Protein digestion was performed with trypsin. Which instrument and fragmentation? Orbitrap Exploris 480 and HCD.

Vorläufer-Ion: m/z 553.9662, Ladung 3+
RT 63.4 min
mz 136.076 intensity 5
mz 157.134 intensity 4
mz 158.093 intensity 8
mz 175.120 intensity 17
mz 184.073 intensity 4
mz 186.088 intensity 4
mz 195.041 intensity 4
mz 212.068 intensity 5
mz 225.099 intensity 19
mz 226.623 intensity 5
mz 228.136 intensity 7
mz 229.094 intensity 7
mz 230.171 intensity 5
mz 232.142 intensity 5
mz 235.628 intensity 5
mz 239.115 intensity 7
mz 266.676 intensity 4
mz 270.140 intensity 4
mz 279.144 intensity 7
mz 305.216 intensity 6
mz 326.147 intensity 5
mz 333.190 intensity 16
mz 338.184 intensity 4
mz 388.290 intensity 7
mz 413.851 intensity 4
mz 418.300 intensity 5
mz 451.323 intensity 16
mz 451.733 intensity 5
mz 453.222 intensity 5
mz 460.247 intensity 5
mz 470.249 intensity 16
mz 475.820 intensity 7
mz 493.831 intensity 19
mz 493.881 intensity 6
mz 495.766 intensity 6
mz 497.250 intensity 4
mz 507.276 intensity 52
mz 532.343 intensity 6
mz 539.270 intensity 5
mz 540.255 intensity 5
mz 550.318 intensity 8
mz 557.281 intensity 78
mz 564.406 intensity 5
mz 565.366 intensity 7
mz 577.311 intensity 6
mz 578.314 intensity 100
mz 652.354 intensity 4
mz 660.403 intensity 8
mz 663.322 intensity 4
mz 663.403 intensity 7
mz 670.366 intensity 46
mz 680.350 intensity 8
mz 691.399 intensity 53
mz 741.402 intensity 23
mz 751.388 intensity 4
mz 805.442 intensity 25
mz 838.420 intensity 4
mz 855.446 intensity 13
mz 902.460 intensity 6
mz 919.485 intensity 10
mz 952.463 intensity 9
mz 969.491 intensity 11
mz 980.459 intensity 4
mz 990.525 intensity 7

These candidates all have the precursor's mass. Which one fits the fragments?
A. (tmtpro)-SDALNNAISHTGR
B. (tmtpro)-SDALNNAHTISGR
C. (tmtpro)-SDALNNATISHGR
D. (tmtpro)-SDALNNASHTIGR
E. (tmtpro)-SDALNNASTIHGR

A.

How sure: 0.99
Fragment annotation: 158.093 (y1-NH3); 175.120 (y1); 186.088 (int(NA)); 225.099 (int(SH)); 226.623 (y4-H2O(2+)); 228.136 (int(LN)); 229.094 (int(NN)); 232.142 (y2); 235.628 (y4(2+)); 239.115 (int(HT)); 270.140 (y5-H2O(2+)); 279.144 (y5(2+)); 305.216 (tag ion); 326.147 (int(SHT)); 333.190 (y3); 338.184 (int(ISH)); 453.222 (y4-NH3); 470.249 (y4); 507.276 (b2); 539.270 (y5-H2O); 540.255 (y5-NH3); 550.318 (a3); 557.281 (y5); 577.311 (y11(2+)); 578.314 (b3); 652.354 (y6-H2O); 663.403 (a4); 670.366 (y6); 691.399 (b4); 741.402 (y7); 805.442 (b5); 838.420 (y8-NH3); 855.446 (y8); 902.460 (b6-NH3); 919.485 (b6); 952.463 (y9-NH3); 969.491 (y9); 990.525 (b7)